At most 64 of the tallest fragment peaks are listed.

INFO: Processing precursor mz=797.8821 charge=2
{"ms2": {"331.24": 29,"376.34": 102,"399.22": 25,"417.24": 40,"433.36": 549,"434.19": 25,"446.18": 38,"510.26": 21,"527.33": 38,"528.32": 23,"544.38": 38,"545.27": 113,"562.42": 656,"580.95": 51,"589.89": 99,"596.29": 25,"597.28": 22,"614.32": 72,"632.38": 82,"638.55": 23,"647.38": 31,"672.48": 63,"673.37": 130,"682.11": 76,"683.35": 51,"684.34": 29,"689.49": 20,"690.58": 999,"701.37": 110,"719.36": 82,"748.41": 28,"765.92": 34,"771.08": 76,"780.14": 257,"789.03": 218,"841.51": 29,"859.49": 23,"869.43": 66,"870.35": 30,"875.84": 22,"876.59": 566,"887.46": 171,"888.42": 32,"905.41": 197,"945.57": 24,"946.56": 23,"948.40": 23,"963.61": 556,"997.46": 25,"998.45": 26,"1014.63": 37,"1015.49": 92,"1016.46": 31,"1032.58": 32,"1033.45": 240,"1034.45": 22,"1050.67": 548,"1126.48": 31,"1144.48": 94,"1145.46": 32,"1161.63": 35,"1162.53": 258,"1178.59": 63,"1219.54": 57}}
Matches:
- VDSDQSSWQEGK[TMT6plex] (99%)
Modifications: a TMT 6/10/11-plex tag on K12; Molecular formula: C64[13C]4H104N17[15N]O26; Precursor mass error: +1.4 ppm; Share of listed intensity explained: 85%; Bonds covered: 10 of 11; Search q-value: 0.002; From protein: DNA nucleotidylexotransferase (DNTT, P04053); Location: 414-425; Organism: Homo sapiens; Neutral mass: 1593.750 Da; Residues the ladder does not order: D2-S3
Fragment ions:
376.34 y1 +K[TMT6plex]
433.36 y2 +G
562.42 y3 +E
690.58 y4 +Q
876.59 y5 +W
963.61 y6 +S
1050.67 y7 +S
1178.59 y8 +Q
589.89 y8++
647.38 y9++ +D
748.41 y11++ +DS
417.24 b4
545.27 b5 +Q
632.38 b6 +S
719.36 b7 +S
905.41 b8 +W
1033.45 b9 +Q
1162.53 b10 +E
1219.54 b11 +G
544.38 y3-H2O
672.48 y4-H2O
673.37 y4-NH3
859.49 y5-NH3
945.57 y6-H2O
1032.58 y7-H2O
1161.63 y8-NH3
399.22 b4-H2O
527.33 b5-H2O
614.32 b6-H2O
701.37 b7-H2O
887.46 b8-H2O
1015.49 b9-H2O
1144.48 b10-H2O
789.03 precursor-H2O++
434.19 y2 M+1
1034.45 b9 M+1

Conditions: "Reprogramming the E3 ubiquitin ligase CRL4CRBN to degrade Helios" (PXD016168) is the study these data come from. Species of origin: Homo sapiens. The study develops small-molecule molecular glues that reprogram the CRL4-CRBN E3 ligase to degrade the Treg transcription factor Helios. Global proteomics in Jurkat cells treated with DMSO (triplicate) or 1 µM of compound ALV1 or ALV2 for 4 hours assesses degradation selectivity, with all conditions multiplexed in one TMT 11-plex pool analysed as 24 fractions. Experimental condition: run type: fraction series; strain: Jurkat; material: cells; health: T-cell acute lymphoblastic leukemia cell line; time: 4 hours; tmt channels: vehicle (DMSO) x3, ALV1 1 µM, ALV2 1 µM; fraction: 9. Enzymatic digestion was performed using trypsin. Spectra were recorded on Orbitrap Fusion Lumos using CID fragmentation. Fragment masses are of low resolution, good to about 0.5 m/z.